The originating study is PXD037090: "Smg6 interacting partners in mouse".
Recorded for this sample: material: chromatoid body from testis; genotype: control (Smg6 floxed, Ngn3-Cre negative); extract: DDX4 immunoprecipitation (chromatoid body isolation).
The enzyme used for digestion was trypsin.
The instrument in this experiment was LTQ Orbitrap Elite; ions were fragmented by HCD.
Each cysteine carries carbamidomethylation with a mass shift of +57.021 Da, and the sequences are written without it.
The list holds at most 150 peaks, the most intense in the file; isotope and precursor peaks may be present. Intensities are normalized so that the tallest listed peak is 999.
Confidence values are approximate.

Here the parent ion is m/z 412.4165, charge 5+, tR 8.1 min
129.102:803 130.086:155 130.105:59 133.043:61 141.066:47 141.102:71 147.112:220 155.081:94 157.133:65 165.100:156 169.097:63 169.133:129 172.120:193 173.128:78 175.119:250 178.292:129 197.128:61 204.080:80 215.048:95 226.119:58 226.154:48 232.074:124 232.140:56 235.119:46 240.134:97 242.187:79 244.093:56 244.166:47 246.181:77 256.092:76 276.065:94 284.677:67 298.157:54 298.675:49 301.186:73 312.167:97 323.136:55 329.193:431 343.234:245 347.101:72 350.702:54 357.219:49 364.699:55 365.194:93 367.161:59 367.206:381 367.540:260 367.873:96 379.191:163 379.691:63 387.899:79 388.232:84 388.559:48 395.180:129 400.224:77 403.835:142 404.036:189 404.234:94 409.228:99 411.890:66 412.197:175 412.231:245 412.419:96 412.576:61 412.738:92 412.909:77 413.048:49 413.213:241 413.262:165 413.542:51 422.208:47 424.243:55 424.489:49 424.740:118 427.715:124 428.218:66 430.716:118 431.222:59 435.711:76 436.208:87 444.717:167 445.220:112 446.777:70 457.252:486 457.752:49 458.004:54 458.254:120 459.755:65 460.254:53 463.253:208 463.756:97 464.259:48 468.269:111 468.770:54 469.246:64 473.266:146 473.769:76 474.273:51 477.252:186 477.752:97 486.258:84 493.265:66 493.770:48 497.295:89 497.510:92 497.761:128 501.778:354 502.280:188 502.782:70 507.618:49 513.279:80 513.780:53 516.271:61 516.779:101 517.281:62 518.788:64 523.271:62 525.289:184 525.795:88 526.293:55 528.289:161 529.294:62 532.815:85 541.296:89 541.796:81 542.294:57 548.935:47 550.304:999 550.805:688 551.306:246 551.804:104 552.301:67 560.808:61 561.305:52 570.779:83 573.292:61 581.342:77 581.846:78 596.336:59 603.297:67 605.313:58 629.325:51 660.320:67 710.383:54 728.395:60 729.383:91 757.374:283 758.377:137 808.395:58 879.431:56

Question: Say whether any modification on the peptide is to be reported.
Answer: The answer is no.

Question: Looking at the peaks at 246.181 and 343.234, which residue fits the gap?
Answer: Observed difference: 97.053. Matching residue: proline (P). Residue mass: 97.053.

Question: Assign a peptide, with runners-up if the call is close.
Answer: ACDQKEKVPGPDRPHPVK 0.99

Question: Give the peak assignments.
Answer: 147.112 = y1; 246.181 = y2; 343.234 = y3; 172.120 = y3++; 424.740 = y7++; 473.266 = y8++; 501.778 = y9++; 550.304 = y10++; 367.206 = y10+++; 400.224 = y11+++; 232.074 = b2; 347.101 = b3; 129.102 = y1-H2O; 130.086 = y1-NH3; 493.265 = y9-NH3++; 541.296 = y10-H2O++; 204.080 = a2; 412.419 = prec^5; 367.161 = PGPD internal; 603.297 = PDRPH internal; 133.043 = imm. C(cam); 130.105 = y1-H2O isotope; 367.540 = y10+++ isotope; 367.873 = y10+++ 2nd isotope; 473.769 = y8++ isotope; 474.273 = y8++ 2nd isotope; 493.770 = y9-NH3++ isotope; 502.280 = y9++ isotope; 502.782 = y9++ 2nd isotope; 541.796 = y10-H2O++ isotope; 542.294 = y10-H2O++ 2nd isotope; 550.805 = y10++ isotope; 551.306 = y10++ 2nd isotope; 551.804 = y10++ 3rd isotope

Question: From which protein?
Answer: Scaffold attachment factor B2 (Safb2, Q80YR5), residues 541 to 558 (shared; other genes: 1).